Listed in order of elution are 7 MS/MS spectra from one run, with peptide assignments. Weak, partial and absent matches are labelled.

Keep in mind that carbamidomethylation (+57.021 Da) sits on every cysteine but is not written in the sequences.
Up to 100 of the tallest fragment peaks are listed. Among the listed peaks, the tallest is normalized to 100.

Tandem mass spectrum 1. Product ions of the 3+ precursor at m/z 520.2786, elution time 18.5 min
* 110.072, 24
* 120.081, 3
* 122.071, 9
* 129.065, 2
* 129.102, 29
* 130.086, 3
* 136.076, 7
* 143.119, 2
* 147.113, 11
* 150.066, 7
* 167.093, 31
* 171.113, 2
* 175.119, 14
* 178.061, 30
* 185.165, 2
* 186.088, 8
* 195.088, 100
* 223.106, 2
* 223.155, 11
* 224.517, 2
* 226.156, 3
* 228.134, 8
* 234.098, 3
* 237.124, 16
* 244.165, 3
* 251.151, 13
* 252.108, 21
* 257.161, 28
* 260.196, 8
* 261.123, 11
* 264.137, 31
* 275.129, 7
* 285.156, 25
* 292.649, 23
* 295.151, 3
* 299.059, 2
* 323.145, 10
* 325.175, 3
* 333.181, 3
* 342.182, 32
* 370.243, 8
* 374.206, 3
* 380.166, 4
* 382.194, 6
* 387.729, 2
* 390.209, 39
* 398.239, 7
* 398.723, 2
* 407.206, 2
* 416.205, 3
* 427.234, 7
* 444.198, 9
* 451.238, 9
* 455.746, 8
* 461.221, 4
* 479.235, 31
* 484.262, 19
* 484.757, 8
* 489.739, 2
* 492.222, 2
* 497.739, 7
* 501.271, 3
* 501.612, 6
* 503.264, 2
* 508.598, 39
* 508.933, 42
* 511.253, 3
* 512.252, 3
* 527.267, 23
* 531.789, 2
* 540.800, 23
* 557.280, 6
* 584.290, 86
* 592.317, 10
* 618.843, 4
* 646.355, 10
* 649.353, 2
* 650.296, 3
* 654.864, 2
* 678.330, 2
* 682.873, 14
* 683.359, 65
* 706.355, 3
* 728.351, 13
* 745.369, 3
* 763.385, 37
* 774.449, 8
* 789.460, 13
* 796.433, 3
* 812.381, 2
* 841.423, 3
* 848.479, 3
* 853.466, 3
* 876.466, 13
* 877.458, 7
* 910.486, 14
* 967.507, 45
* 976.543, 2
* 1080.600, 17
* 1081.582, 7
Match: GHGAGVIGGGIVGHGSAR (near certain, 99%)
Elemental formula: C65H107N25O20
Explained intensity: 65%
Backbone bonds with an ion: 15 of 17
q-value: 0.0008
Protein match: Uncharacterized protein (PSYICH_LOCUS2887, A0A9P0G8D1)
Protein's organism: Psylliodes chrysocephalus
Measured neutral mass: 1557.814 Da
Residues whose order the peaks leave open: G15-A17
Fragment assignments:
110.072  imm. H
129.065  GA internal
143.119  IG-CO internal
167.093  a2
171.113  IG internal
175.119  y1
186.088  GAG internal
195.088  b2
228.134  AGV internal
234.098  b3-H2O
252.108  b3
264.137  y5++
285.156  GAGV internal
292.649  y6++
295.151  a4
323.145  b4
325.175  b8++
333.181  y7-H2O++
342.182  y7++
380.166  b5
382.194  b10++
390.209  y4
398.723  y8++
427.234  y9++
451.238  a6
455.746  y10++
461.221  b6-H2O
479.235  b6
484.262  y11++
501.271  y17+++
527.267  y5
531.789  y12-H2O++
540.800  y12++
584.290  y6
592.317  b7
618.843  y14++
682.873  y16++
683.359  y7
706.355  b9
745.369  b10-H2O
763.385  b10
796.433  y8
853.466  y9
876.466  b11
910.486  y10
967.507  y11
1080.600  y12

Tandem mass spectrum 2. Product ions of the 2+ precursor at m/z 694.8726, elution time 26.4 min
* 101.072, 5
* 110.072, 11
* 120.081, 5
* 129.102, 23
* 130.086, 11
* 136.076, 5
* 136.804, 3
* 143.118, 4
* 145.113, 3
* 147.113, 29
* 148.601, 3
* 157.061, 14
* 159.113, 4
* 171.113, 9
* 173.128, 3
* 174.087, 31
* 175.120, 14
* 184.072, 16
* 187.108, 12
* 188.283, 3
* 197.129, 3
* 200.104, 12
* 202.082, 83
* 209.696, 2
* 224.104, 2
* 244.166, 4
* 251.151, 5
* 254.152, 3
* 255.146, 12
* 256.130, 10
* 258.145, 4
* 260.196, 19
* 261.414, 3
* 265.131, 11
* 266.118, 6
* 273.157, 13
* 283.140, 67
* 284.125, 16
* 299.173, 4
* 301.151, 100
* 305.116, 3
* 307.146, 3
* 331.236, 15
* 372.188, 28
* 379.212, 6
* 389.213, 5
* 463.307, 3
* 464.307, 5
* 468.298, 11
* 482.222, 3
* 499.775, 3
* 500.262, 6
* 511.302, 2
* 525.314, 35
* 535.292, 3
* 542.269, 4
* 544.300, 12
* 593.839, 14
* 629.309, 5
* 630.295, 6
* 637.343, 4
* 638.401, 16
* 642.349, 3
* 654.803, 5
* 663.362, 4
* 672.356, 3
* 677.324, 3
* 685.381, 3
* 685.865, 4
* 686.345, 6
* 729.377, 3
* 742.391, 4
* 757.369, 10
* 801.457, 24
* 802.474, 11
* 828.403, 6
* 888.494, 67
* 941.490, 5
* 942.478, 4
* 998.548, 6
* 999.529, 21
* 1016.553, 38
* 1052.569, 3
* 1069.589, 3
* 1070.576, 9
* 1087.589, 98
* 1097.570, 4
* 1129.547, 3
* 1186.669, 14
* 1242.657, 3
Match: NSVAQSYLGHAIK as its M+1 isotope (near certain, 99%)
Elemental formula: C61H98N18O19
Explained intensity: 78%
Backbone bonds with an ion: 12 of 12
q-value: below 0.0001
Protein match: Glucose-methanol-choline oxidoreductase N-terminal domain-containing protein (PSYICH_LOCUS8790, A0A9P0GFY0)
Protein's organism: Psylliodes chrysocephalus
Measured neutral mass: 1387.731 Da (M+1 peak)
Residues whose order the peaks leave open: none
Fragment assignments:
101.072  imm. Q
110.072  imm. H
129.102  y1-H2O
130.086  y1-NH3
136.076  imm. Y
143.118  VA-CO internal
147.113  y1
159.113  SV-CO internal
171.113  VA internal
174.087  a2
184.072  b2-H2O
187.108  SV internal
200.104  AQ internal
202.082  b2
258.145  SVA internal
260.196  y2
273.157  a3
283.140  b3-H2O
284.125  b3-NH3
299.173  VAQ internal
301.151  b3
331.236  y3
372.188  b4
468.298  y4
499.775  y9-H2O++
500.262  y9-NH3++
525.314  y5
535.292  y10-H2O++
544.300  y10++
593.839  y11++
637.343  y12++
638.401  y6
801.457  y7
888.494  y8
998.548  y9-H2O
999.529  y9-NH3
1016.553  y9
1069.589  y10-H2O
1087.589  y10
1186.669  y11

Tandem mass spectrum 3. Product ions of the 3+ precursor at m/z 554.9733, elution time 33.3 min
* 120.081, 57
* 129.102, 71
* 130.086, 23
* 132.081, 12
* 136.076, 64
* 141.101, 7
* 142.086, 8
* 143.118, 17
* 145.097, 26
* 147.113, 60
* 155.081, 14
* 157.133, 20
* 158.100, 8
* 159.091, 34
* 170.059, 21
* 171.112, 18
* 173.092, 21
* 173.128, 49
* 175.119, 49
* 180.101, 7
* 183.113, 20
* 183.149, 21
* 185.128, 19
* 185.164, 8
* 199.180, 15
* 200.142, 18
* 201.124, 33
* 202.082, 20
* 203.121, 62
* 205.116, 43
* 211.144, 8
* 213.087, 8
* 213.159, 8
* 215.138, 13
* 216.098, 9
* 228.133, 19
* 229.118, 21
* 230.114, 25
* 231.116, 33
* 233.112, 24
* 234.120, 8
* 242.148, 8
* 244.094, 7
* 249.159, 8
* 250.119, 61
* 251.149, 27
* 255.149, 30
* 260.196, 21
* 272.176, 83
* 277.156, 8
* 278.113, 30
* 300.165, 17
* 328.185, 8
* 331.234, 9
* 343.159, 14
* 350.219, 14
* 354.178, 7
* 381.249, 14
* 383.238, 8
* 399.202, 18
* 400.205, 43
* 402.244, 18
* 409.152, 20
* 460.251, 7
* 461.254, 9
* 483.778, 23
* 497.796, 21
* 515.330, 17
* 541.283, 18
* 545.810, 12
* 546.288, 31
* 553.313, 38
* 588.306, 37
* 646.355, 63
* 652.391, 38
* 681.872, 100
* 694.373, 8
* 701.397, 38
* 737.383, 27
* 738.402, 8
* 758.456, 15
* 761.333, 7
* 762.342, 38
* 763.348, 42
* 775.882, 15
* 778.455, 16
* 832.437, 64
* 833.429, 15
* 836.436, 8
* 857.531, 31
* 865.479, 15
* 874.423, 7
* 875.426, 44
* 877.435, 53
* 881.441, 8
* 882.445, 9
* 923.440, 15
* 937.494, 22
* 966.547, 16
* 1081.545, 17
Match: WIAPITDSPKPPPSR as its M+1 isotope (near certain, 98%)
Elemental formula: C77H120N20O21
Explained intensity: 20%
Backbone bonds with an ion: 8 of 14
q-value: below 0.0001
Protein match: 6-phosphogluconolactonase (PSYICH_LOCUS2358, A0A9P0G4B4)
Protein's organism: Psylliodes chrysocephalus
Measured neutral mass: 1661.898 Da (M+1 peak)
Residues whose order the peaks leave open: P4-I5, T6-D7, P9-K10, P11-S14
Fragment assignments:
159.091  imm. W
175.119  y1
272.176  a2
277.156  y5++
300.165  b2
541.283  y10++
546.288  b10-H2O++
553.313  y5
646.355  y12++
681.872  y13++
738.402  y14++
778.455  y7
865.479  y8
1081.545  y10

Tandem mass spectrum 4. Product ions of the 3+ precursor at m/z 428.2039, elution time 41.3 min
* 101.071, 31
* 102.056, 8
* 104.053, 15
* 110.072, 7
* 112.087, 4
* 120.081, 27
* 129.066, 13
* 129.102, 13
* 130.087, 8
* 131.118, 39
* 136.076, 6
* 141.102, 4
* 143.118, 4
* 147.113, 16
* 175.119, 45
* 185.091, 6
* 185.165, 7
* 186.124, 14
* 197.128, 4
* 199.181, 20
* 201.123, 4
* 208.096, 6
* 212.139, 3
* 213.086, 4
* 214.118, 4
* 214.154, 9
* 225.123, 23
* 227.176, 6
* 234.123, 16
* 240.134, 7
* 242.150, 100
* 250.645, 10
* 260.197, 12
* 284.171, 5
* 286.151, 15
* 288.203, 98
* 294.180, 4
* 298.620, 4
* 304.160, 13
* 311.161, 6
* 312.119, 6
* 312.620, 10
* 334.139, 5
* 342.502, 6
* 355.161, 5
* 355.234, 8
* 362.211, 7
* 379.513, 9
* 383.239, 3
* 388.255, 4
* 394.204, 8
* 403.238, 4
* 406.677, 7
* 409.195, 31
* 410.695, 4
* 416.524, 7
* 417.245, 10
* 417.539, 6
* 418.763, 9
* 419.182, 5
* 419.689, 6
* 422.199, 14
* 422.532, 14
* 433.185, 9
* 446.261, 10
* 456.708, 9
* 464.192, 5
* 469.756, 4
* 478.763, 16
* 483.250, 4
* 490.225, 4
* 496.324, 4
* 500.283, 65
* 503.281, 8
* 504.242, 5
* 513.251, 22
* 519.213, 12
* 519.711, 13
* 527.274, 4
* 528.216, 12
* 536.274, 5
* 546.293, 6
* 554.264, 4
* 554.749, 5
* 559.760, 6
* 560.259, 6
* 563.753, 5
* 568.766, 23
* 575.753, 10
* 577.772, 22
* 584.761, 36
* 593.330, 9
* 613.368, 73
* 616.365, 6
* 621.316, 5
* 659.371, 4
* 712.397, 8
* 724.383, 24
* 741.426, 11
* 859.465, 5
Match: unassigned
Measured neutral mass: 1281.590 Da

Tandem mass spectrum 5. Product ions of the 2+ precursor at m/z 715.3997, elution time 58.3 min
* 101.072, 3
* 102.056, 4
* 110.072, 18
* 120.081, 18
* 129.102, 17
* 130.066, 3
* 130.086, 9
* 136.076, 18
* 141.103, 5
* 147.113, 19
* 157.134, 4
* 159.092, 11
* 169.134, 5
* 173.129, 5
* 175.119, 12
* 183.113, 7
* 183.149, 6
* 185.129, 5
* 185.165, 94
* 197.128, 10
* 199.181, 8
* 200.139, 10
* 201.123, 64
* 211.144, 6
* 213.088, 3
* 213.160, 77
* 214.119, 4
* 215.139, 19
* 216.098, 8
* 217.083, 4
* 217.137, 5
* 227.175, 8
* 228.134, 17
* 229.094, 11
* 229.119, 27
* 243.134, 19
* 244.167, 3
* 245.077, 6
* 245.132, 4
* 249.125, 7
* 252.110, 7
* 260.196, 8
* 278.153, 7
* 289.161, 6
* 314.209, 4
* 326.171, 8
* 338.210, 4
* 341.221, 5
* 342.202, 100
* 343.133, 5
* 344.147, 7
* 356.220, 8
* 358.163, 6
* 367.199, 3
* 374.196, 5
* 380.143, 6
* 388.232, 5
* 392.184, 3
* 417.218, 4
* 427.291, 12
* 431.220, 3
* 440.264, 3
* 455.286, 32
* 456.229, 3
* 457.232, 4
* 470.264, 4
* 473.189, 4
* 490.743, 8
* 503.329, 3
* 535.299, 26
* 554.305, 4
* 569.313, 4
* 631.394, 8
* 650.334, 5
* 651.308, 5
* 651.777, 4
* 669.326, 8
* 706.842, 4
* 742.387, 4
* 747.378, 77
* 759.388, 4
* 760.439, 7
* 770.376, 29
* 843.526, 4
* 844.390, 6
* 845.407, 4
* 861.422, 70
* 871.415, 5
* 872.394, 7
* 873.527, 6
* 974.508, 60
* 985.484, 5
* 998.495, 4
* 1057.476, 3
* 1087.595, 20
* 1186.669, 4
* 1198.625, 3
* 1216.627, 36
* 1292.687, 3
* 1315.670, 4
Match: LVEIINPDFVNR as its M+1 isotope (near certain, 99%)
Elemental formula: C65H105N17O19
Explained intensity: 68%
Backbone bonds with an ion: 10 of 11
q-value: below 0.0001
Protein match: Carboxylic ester hydrolase (PSYICH_LOCUS15023, A0A9P0DEQ0)
Protein's organism: Psylliodes chrysocephalus
Measured neutral mass: 1428.785 Da (M+1 peak)
Residues whose order the peaks leave open: L1-V2
Fragment assignments:
102.056  imm. E
120.081  imm. F
175.119  y1
185.165  a2
199.181  II-CO internal
200.139  IN-CO internal
201.123  VE-CO internal
213.088  PD internal
213.160  b2
214.119  VN internal
215.139  EI-CO internal
227.175  II internal
228.134  IN internal
229.119  VE internal
243.134  EI internal
289.161  y2
314.209  a3
338.210  EII-H2O internal
341.221  IIN internal
342.202  b3
356.220  EII internal
374.196  y6++
388.232  y3
427.291  a4
431.220  y7++
455.286  b4
470.264  EIIN internal
535.299  y4
650.334  y5
747.378  y6
844.390  y7-NH3
861.422  y7
974.508  y8
1087.595  y9
1198.625  y10-H2O
1216.627  y10

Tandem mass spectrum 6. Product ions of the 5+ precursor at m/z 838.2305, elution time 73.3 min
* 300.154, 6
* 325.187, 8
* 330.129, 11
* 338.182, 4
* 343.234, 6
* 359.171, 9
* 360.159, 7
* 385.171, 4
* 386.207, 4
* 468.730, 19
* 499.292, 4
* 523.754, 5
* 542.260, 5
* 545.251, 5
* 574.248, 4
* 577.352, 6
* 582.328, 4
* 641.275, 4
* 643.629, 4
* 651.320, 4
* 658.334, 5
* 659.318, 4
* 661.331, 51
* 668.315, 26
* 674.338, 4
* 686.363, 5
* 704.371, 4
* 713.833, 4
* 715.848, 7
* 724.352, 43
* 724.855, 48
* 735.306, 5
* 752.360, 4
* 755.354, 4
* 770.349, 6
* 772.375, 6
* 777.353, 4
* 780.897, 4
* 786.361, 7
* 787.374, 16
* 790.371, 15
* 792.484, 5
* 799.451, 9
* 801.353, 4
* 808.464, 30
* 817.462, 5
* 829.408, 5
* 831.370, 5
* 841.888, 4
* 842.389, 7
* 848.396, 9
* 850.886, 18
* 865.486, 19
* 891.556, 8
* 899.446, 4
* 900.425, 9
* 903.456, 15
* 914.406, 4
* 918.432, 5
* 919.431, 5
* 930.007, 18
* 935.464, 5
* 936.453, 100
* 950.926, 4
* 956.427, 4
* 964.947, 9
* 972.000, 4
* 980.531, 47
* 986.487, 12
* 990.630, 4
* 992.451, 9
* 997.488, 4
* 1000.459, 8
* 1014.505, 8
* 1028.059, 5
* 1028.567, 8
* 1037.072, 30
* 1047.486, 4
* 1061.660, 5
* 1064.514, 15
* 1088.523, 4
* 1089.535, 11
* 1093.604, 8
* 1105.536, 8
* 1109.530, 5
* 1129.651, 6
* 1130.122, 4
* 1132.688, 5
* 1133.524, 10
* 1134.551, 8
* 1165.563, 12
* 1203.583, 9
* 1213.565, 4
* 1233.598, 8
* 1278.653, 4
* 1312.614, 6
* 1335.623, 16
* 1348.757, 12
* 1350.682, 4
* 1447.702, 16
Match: VDDMLNVSGHLMSTAEVEAILTENPAVSEAAVVSKPHPVK as its M+2 isotope (near certain, 99%)
Elemental formula: C181H298N48O61S2
Explained intensity: 36%
Backbone bonds with an ion: 21 of 39
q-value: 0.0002
Protein match: Acetyl-coenzyme A synthetase (PSYICH_LOCUS9216, A0A9P0D102)
Protein's organism: Psylliodes chrysocephalus
Measured neutral mass: 4186.116 Da (M+2 peak)
Residues whose order the peaks leave open: V1-D3, M4-L5, N6-V7, S8-M12, S13-A15, P25-V27, S28-E29, A31-V32, S34-K35, P36-H37, P38-K40
Fragment assignments:
300.154  AEV internal
330.129  b3
343.234  y3
360.159  DML internal
574.248  b5
577.352  y5
770.349  b7-NH3
777.353  b15-H2O++
786.361  b15++
787.374  b7
792.484  y7
799.451  y16-H2O++
808.464  y16++
841.888  b16-H2O++
842.389  b16-H2O++ M+1
850.886  b16++
865.486  y17++
891.556  y8
900.425  b17++
914.406  b9-NH3
930.007  y18++
956.427  b18-NH3++
964.947  b18++
972.000  y19-NH3++
980.531  y19++
1000.459  b19++
1028.059  y20-H2O++
1028.567  y20-NH3++
1037.072  y20++
1061.660  y10
1093.604  y21++
1132.688  y11
1203.583  b35+++
1312.614  b12
1348.757  y13

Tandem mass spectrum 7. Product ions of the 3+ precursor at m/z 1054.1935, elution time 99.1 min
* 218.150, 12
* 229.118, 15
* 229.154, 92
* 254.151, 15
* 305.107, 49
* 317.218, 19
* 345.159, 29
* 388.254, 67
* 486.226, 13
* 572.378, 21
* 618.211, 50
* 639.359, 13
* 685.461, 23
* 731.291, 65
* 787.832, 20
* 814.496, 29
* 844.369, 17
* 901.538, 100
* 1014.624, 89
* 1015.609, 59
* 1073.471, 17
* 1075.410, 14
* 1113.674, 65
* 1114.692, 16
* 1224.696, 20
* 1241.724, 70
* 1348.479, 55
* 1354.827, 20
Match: DLDNCIDNDTGDILCAIQVISEIAIAVAK as its M+1 isotope (near certain, 99%)
Elemental formula: C133H223N35O49S2
Explained intensity: 71%
Backbone bonds with an ion: 16 of 28
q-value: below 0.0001
Protein match: Uncharacterized protein (PSYICH_LOCUS3231, A0A9P0CLP0)
Protein's organism: Psylliodes chrysocephalus
Measured neutral mass: 3159.559 Da (M+1 peak)
Residues whose order the peaks leave open: D1-L2, D3-C5, D7-D9, T10-D12, I13-A16, A24-I25, A28-K29
Fragment assignments:
218.150  y2
229.118  b2
317.218  y3
345.159  LCA internal
388.254  y4
572.378  y6
618.211  b5
685.461  y7
731.291  b6
814.496  y8
901.538  y9
1014.624  y10
1075.410  b9
1113.674  y11
1224.696  y12-NH3
1241.724  y12
1348.479  b12
1354.827  y13

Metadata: Sample: Psylliodes chrysocephalus. Sample details: material: whole body, adult females (pool of 4). Proteolytic enzyme: trypsin. Which instrument and fragmentation? Q Exactive and HCD.